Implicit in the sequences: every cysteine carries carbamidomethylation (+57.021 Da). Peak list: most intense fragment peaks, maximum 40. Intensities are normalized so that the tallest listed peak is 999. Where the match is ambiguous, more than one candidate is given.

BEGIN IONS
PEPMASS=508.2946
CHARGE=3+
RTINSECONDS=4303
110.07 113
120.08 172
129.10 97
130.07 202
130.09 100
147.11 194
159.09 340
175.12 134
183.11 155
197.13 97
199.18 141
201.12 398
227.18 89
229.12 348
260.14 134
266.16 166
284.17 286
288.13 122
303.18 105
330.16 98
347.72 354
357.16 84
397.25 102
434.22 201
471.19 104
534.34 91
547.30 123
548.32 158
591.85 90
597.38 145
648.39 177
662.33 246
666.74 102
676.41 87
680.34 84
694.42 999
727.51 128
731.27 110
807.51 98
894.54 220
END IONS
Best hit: LDLTWSLPSLLHK
Posterior probability: 99%
Close rivals: none close
Molecular formula: C72H115N17O19; Calculated mass: 1521.8555 Da; Precursor mass error: +4.2 ppm; Explained intensity: 63%; Backbone bonds with an ion: 8 of 12; Protein: Nardilysin (PSYICH_LOCUS12603, A0A9P0DAE2); Residues: 367-379; Protein's organism: Psylliodes chrysocephalus; Neutral mass: 1521.862 Da
Marked peaks:
694.42,y6
201.12,a2
347.72,y6++
229.12,b2
159.09,imm. W
284.17,y2
894.54,y8
147.11,y1
266.16,y2-H2O
548.32,internal PSLLH
597.38,y5
199.18,internal LL-CO
110.07,imm. H
397.25,y3
130.09,y1-NH3
807.51,y7
330.16,internal DLT
129.10,y1-H2O
227.18,internal LL
676.41,y6-H2O

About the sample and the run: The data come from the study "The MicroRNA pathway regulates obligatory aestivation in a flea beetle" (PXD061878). Biological source: Psylliodes chrysocephalus. The protein sample was treated with trypsin for digestion. Mass spectrometer Q Exactive, fragmentation HCD.